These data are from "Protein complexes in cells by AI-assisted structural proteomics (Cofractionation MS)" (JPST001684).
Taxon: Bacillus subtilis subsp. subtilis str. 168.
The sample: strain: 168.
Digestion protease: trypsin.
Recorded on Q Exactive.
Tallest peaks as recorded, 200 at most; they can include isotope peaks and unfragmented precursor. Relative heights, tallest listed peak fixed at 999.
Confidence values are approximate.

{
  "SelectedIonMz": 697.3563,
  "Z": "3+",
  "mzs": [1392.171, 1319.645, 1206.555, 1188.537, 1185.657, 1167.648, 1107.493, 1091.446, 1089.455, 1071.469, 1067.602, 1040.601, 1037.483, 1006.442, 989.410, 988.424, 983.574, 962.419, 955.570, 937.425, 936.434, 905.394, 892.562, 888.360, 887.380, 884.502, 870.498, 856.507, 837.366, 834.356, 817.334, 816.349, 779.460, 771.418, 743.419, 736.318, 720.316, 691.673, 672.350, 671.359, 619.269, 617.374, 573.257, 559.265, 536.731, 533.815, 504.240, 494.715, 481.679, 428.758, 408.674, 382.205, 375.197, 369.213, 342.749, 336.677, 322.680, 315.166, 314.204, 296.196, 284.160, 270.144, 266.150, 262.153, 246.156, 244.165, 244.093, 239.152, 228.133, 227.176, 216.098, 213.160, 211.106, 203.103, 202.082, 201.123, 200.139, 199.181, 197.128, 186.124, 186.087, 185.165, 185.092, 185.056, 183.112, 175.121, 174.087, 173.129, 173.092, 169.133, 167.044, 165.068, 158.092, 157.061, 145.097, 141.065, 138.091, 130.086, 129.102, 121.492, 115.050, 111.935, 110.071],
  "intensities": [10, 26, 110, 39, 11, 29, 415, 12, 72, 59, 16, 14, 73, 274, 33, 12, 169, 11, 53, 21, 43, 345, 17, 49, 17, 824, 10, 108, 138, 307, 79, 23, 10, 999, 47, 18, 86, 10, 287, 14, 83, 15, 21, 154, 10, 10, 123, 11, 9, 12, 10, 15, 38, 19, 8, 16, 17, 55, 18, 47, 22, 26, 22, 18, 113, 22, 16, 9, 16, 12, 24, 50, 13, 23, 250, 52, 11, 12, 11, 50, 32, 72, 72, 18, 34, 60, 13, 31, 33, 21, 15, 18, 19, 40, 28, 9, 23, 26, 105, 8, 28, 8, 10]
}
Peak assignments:
mz,ion
175.121,y1
246.156,y2
375.197,y3
504.240,y4
619.269,y5
720.316,y6
834.356,y7
905.394,y8
1006.442,y9
1107.493,y10
1206.555,y11
1319.645,y12
559.265,b5
672.350,b6
336.677,b6^2
771.418,b7
884.502,b8
983.574,b9
1185.657,b11
158.092,y1-NH3
816.349,y7-H2O
817.334,y7-NH3
408.674,y7-H2O^2
887.380,y8-H2O
888.360,y8-NH3
988.424,y9-H2O
989.410,y9-NH3
494.715,y9-H2O^2
1188.537,y11-H2O
239.152,b2-NH3
1067.602,b10-NH3
1167.648,b11-H2O
743.419,a7
856.507,a8
955.570,a9
691.673,precursor-NH3^3
145.097,TA-CO internal
173.092,TA internal
173.129,VT-CO internal
183.112,VT-H2O internal
185.092,TT-H2O internal
185.165,IV-CO internal
186.087,AN internal
201.123,VT internal
203.103,TT internal
213.160,IV internal
216.098,NT internal
296.196,IVT-H2O internal
314.204,IVT internal
Proposed peptides:
1. VRGMDIVIVTTANTDEEAR, almost certain, 99%
Elemental formula: C86H148N26O32S; Explained intensity: 78%; Bonds covered: 14 of 18; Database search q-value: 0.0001; Protein: Large ribosomal subunit protein uL5 (rplE, P12877); Residues: 149-167